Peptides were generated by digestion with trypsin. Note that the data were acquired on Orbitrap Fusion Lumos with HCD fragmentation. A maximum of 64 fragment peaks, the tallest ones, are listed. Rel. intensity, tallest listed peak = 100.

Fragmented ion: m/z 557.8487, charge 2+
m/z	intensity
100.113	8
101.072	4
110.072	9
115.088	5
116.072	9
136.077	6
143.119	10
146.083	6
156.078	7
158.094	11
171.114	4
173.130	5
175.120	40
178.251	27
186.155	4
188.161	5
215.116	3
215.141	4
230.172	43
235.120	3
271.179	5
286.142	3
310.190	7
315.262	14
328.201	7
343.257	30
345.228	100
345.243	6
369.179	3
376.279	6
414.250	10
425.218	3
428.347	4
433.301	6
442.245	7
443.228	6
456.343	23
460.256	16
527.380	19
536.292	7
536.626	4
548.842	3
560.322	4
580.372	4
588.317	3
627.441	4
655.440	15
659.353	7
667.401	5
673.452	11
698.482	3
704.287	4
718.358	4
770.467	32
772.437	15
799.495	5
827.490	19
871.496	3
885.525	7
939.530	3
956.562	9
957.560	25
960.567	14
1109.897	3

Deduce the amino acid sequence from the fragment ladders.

With m/z 557.8487 and charge 2+, the precursor has a neutral mass of 1113.683 Da.

Reading the y ions from the C-terminus, with water plus a proton (19.018) as the start:
y1 175.120: +156.102 = R
y3 345.228: +170.108 = possibly A + V, or G + L/I
y4 460.256: +115.028 = tentatively D
y5 588.317: +128.061 = Q
y6 659.353: +71.036 = A
y7 772.437: +113.084 = L/I
From the end of the y ladder to the whole peptide (MH+): 342.25 = L/I with the terminal +229.16

b series | from N-terminus | start H+ (1.007):
b1 343.257: +342.250 = L/I with the terminal +229.16
b2 456.343: +113.086 = L/I
b3 527.380: +71.037 = A
b4 655.440: +128.060 = Q
b5 770.467: +115.027 = tentatively D
b6 827.490: +57.023 = G
Remaining mass between the last b ion and MH+ - H2O: 269.19 = possibly L/I + R

Across the two ladders, b 827.490 to the complement of y 175.120: 113.09 = L/I

The steps fix [TMT6plex]-LLAQ[gap 115.027]GLR, where a mass stands for residues that they leave open. Any L could be I.

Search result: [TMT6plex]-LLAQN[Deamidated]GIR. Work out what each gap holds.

- N[Deamidated]: calculated 115.027, observed 115.027
The whole peptide comes to 1113.671 Da, against 1113.683 measured.

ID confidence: 99%
Ions assigned:
y1 175.120
y3 345.228
y4 460.256
y5 588.317
y6 659.353
y7 772.437
b1 343.257
b2 456.343
b3 527.380
b4 655.440
b5 770.467
b6 827.490
y1-NH3 158.094
y2-NH3 271.179
y3-NH3 328.201
y4-H2O 442.245
y4-NH3 443.228
a1 315.262
a2 428.347
a4 627.441
a6 799.495
parent-H2O^2 548.842
internal GI-CO 143.119
internal GI 171.114
internal N[Deamidated]GI 286.142
immonium Q 101.072
cleaved tag 230.172